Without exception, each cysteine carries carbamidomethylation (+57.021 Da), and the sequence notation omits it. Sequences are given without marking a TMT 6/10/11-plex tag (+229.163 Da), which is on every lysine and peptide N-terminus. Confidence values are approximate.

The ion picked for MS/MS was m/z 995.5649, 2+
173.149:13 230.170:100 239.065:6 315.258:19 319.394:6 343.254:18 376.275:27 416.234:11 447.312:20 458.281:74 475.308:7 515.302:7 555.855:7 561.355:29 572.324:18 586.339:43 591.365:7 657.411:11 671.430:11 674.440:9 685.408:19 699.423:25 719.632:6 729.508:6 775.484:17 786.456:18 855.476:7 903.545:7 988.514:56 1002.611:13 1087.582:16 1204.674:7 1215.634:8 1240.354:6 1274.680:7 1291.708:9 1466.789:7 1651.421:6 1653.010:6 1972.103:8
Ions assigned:
- y(1), 376.28
- y(2), 447.31
- y(3), 561.36
- y(4), 674.44
- y(5), 775.48
- y(6), 903.55
- y(7), 1002.61
- y(9), 1204.67
- y(10), 1291.71
- b(1), 343.25
- b(2), 458.28
- b(3), 586.34
- b(4), 699.42
- b(5), 786.46
- b(7), 988.51
- b(8), 1087.58
- b(9), 1215.63
- y(4)-NH3, 657.41
- y(10)-NH3, 1274.68
- b(6)-H2O, 855.48
- a(1), 315.26
- a(4), 671.43
- whole tag, 230.17
Proposed sequence: IDQLSSDVQTLNAK, confident
Elemental formula: C80[13C]8H150N20[15N]2O29
Mass error: +0.2 ppm
Cleavages seen: 12 of 13
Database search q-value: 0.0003
Precursor neutral mass: 1989.115 Da

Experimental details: Proteins were proteolysed with trypsin. MS/MS acquired on Orbitrap Fusion Lumos.